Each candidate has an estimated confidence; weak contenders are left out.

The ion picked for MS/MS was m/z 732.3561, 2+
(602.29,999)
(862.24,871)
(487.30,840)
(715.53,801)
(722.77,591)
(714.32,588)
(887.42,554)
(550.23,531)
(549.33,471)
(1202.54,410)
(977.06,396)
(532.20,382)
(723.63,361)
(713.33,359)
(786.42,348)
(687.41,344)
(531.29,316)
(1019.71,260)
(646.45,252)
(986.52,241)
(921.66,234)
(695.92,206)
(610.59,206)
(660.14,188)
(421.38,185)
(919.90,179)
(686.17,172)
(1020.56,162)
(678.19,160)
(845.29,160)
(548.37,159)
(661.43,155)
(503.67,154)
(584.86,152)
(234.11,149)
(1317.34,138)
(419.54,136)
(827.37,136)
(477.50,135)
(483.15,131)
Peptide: NFSEVTAIDPDQK
Assignment confidence: confident
Mods: none
Elemental formula: C63H98N16O24
Precursor mass error: +2.5 ppm
Intensity explained: 38%
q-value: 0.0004
Precursor neutral mass: 1462.698 Da
Residues the ladder does not order: N1-F2, S3-E4, P10-K13
Peak labels: [(234.11, "a2"), (487.30, "y4"), (549.33, "y10-H2O(2+) or a5"), (602.29, "y5"), (678.19, "b6"), (715.53, "y6"), (786.42, "y7"), (887.42, "y8"), (986.52, "y9"), (1202.54, "y11")]

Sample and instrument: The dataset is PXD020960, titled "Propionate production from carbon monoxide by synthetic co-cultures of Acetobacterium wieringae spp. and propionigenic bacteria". Organisms in this study: Acetobacterium wieringae and Anaerotignum neopropionicum DSM 3847. Experimental condition: strain: Acetobacterium wieringae strain JM + Anaerotignum neopropionicum DSM 3847; material: cell pellet; treatment: carbon monoxide with 20 mM acetate; medium: basal medium with 1 mM formate, 0.1 g/L yeast extract, 20 mM acetate, CO/N2/CO2 (50:30:20) headspace; time: day 4; extract: SDS lysate, in-gel trypsin digest; fraction: gel slice 2. Digestion was done with trypsin. Precursors were fragmented using CID; instrument: LTQ Orbitrap. Fragments were measured at unit resolution, so match them within 0.5 m/z.